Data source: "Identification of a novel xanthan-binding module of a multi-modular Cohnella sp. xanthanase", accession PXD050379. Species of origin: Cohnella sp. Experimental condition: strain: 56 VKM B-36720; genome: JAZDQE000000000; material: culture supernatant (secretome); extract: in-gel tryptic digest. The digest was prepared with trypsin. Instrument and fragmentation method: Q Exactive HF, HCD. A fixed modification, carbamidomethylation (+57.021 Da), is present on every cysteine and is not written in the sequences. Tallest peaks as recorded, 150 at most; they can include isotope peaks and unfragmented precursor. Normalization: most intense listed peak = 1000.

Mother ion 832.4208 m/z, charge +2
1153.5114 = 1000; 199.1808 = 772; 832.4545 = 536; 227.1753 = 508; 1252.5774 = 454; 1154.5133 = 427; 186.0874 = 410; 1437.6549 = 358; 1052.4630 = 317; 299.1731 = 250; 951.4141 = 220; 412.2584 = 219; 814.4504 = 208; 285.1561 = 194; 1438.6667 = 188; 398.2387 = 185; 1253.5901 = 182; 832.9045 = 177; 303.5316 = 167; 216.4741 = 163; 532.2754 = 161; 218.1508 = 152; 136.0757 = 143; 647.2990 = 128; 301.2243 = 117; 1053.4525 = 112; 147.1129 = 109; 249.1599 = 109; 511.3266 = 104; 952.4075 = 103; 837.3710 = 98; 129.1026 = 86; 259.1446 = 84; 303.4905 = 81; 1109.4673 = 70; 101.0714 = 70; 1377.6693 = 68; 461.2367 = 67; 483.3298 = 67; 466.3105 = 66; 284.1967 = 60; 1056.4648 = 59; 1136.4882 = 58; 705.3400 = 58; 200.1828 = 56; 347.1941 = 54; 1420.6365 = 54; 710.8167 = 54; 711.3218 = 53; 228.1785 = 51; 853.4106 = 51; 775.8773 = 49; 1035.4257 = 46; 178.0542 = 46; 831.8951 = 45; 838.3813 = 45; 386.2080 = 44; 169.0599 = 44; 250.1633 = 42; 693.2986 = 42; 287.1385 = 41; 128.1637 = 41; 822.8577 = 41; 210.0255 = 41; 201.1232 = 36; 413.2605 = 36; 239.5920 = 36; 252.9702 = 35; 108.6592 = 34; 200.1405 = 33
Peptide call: IIGQVTTNW(kyn)DANEAK, probability 90%
Modifications: oxidation to kynurenine on W9
Chemical formula: C71H114N20O26
Explained intensity: 72%
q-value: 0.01
Protein match: Sugar ABC transporter substrate-binding protein (chvE, A0ABT6TLF7)
Position in protein: 216-230
Observed mass: 1662.827 Da
Residues whose order the peaks leave open: none
Fragment assignments:
101.0714,imm Q
129.1026,y1-H2O+
147.1129,y1+
186.0874,int(GQ)
199.1808,a2+
200.1405,y2-H2O+
200.1828,a2+ isotope
201.1232,y2-NH3+
218.1508,y2+
227.1753,b2+
228.1785,b2+ isotope
284.1967,b3+
285.1561,int(GQV)
299.1731,int(IGQ)
347.1941,y3+
398.2387,int(IGQV)
412.2584,b4+
413.2605,b4+ isotope
461.2367,y4+
483.3298,a5+
511.3266,b5+
532.2754,y5+
647.2990,y6+
710.8167,y13-NH3++
711.3218,y13-NH3++ isotope
775.8773,y14++
837.3710,y7+
838.3813,y7+ isotope
951.4141,y8+
1035.4257,y9-NH3+
1052.4630,y9+
1136.4882,y10-NH3+
1153.5114,y10+
1154.5133,y10+ isotope
1252.5774,y11+
1253.5901,y11+ isotope
1420.6365,y13-NH3+
1437.6549,y13+
1438.6667,y13+ isotope